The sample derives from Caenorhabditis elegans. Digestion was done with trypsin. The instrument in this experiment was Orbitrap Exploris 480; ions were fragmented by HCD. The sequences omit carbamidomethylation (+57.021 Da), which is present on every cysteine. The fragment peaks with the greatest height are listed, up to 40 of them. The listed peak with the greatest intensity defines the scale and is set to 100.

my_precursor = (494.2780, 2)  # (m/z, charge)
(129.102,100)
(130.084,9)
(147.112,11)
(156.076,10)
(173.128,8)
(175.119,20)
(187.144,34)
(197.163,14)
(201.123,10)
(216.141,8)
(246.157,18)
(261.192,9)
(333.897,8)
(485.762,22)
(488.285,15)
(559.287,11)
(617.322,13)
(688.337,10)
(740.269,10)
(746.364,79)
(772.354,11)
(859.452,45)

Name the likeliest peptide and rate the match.
KIEEIEAR
Probability: 0.99
Runners-up: none

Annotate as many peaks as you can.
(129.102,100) none
(130.084,9) none
(147.112,11) none
(156.076,10) none
(173.128,8) none
(175.119,20) y1+
(187.144,34) none
(197.163,14) none
(201.123,10) none
(216.141,8) none
(246.157,18) y2+
(261.192,9) none
(333.897,8) none
(485.762,22) precursor-NH3++
(488.285,15) y4+
(559.287,11) none
(617.322,13) y5+
(688.337,10) none
(740.269,10) none
(746.364,79) y6+
(772.354,11) none
(859.452,45) y7+

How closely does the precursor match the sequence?
By calculation the m/z is 494.2771, which means an error of +1.8 ppm.

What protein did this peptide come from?
Protein transport protein sec-16A.1 (sec-16A.1, P34643), residues 571 to 578.

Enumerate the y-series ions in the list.
y1, y2, y4, y5, y6 and y7.

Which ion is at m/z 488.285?
The ion y4+ gives the peak at m/z 488.285; it corresponds to the last 4 residues (IEAR), charge 1+.